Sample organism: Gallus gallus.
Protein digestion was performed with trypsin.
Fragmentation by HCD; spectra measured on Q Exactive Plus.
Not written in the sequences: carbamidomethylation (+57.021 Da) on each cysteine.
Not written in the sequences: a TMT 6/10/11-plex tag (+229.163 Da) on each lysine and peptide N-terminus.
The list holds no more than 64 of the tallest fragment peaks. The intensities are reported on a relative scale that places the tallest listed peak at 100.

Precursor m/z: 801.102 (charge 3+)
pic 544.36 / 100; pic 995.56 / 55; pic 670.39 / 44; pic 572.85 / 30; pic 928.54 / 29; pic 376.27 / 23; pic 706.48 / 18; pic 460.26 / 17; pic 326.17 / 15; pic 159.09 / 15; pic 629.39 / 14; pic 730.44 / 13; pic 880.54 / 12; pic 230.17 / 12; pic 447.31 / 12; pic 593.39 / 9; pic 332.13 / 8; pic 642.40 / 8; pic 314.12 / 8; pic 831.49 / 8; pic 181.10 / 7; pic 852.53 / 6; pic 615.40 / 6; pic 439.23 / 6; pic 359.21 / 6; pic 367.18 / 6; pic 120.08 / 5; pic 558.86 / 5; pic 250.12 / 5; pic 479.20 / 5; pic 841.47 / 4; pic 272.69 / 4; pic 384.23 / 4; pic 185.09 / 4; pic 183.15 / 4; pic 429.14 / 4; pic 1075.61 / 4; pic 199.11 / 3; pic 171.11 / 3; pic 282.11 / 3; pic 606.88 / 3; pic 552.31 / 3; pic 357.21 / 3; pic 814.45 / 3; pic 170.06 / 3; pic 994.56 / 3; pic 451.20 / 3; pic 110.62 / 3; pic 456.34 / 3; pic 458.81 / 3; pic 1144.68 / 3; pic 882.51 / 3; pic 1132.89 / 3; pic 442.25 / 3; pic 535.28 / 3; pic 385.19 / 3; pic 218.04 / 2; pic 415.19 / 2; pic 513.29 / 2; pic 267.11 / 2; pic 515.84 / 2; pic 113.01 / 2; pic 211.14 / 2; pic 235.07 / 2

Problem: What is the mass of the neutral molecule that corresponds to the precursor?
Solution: Neutral mass: 2400.284 Da; formula: (m/z − 1.00728) × 3.

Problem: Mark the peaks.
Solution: 120.08 [imm(F)] | 159.09 [imm(W)] | 171.11 [int. TP-28] | 181.10 [int. TP-18] | 183.15 [int. PL-28] | 185.09 [int. PS] | 199.11 [int. TP] | 211.14 [int. PL] | 230.17 [cleaved tag] | 235.07 [int. SM[+15.9949]] | 272.69 [y3^2] | 314.12 [int. PSM[+15.9949]-18] | 326.17 [int. PID] | 332.13 [int. PSM[+15.9949]] | 357.21 [y4-17^2] | 359.21 [b1] | 376.27 [y1] | 442.25 [b2-18] | 447.31 [y2] | 460.26 [b2] | 479.20 [int. PSM[+15.9949]F] | 544.36 [y3] | 642.40 [a4] | 670.39 [b4] | 730.44 [y4] | 831.49 [y5] | 852.53 [a6] | 880.54 [b6] | 928.54 [y6] | 995.56 [b7] | 1075.61 [y7]

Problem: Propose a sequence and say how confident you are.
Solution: ETPLPIDPSM[+15.9949]FPTWPAK - 99%

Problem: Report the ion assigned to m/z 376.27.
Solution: The ion y1 gives the peak at m/z 376.27; it corresponds to the last residue (K), charge 1+.

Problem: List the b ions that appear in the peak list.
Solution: b1, b2, b4, b6 and b7.

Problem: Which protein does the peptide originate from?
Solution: cyclin-dependent kinase (CDC2L1, A0A8V0ZD40), residues 708 to 724; the same sequence is also encoded elsewhere (other genes: 1).

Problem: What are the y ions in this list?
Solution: y1, y2, y3, y4, y5, y6 and y7.